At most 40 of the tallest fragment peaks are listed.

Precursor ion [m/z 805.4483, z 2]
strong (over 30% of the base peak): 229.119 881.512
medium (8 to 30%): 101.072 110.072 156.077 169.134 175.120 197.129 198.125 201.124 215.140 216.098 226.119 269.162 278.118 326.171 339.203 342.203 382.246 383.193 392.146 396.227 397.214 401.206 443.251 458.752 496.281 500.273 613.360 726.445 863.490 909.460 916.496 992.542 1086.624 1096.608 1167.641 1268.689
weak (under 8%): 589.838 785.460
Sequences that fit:
1. VEITASQPTSTIILH	99%
PTMs: none | Chemical formula: C71H120N18O24 | Calculated monoisotopic mass: 1608.8723 Da | Error: +6.1 ppm | Bonds covered: 8 of 14 | Taxon: Homo sapiens | Residues the ladder does not order: V1-E2, S6-Q7, P8-I12
Matched peaks:
- immonium Q, 101.072
- immonium H, 110.072
- y1, 156.077
- internal IT-H2O, 197.129
- internal QP-CO, 198.125
- a2, 201.124
- internal IT, 215.140
- internal SQ, 216.098
- internal QP, 226.119
- b2, 229.119
- y2, 269.162
- b3, 342.203
- y3, 382.246
- b4, 443.251
- b5-H2O, 496.281
- internal PTSTI, 500.273
- internal PTSTII, 613.360
- y8, 881.512
- y9-NH3, 992.542
- y10, 1096.608
- y11, 1167.641
- y12, 1268.689

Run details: Sample organism: Homo sapiens. Experimental condition: material: colorectal tissue, microdissected cells (FFPE); clinical group: cancer. Fragmentation used: HCD.